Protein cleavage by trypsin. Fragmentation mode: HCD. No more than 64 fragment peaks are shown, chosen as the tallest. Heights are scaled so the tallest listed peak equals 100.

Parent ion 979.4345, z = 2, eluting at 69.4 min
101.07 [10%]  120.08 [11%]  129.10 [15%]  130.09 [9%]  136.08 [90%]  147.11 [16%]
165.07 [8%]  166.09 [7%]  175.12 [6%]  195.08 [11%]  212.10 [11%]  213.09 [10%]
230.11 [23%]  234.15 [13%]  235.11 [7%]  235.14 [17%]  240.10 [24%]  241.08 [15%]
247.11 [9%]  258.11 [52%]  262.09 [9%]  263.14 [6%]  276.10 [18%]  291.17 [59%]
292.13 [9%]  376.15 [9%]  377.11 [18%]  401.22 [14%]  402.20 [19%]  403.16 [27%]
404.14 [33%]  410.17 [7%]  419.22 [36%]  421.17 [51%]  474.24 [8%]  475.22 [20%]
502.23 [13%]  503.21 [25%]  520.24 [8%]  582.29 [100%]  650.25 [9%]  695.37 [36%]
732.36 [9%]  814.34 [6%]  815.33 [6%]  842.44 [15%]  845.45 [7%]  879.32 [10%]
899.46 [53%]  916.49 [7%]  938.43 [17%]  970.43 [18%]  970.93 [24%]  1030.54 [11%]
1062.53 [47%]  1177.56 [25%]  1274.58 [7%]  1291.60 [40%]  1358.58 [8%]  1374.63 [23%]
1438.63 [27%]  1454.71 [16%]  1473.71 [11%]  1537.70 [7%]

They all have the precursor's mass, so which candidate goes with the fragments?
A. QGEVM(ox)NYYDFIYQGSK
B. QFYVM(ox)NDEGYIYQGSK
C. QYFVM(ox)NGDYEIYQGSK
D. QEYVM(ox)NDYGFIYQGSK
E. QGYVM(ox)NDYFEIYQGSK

Selected: D, QEYVM(ox)NDYGFIYQGSK. The matched b and y ions number 7 for A, 6 for B, 7 for C, 16 for D and 6 for E.

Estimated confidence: confident
What each peak is:
101.07	a_1
120.08	immonium F
129.10	y_1-H2O
130.09	y_1-NH3
136.08	immonium Y
147.11	y_1
230.11	a_2
234.15	y_2
235.14	internal-YV-CO
240.10	b_2-H2O
241.08	b_2-NH3
247.11	internal-VM(ox)
258.11	b_2
262.09	internal-M(ox)N
263.14	internal-YV
291.17	y_3
292.13	internal-YQ
377.11	internal-M(ox)ND
401.22	y_4-H2O
402.20	y_4-NH3
403.16	b_3-H2O
404.14	b_3-NH3
410.17	internal-YVM(ox)
419.22	y_4
421.17	b_3
502.23	b_4-H2O
503.21	b_4-NH3
520.24	b_4
582.29	y_5
650.25	b_5-NH3
695.37	y_6
842.44	y_7
879.32	b_7-NH3
899.46	y_8
970.43	parent-H2O++
970.93	parent-H2O++ isotope
1062.53	y_9
1177.56	y_10
1274.58	y_11-NH3
1291.60	y_11
1358.58	b_11-H2O
1374.63	y_12-CH4SO
1438.63	y_12
1473.71	y_13-CH4SO
1537.70	y_13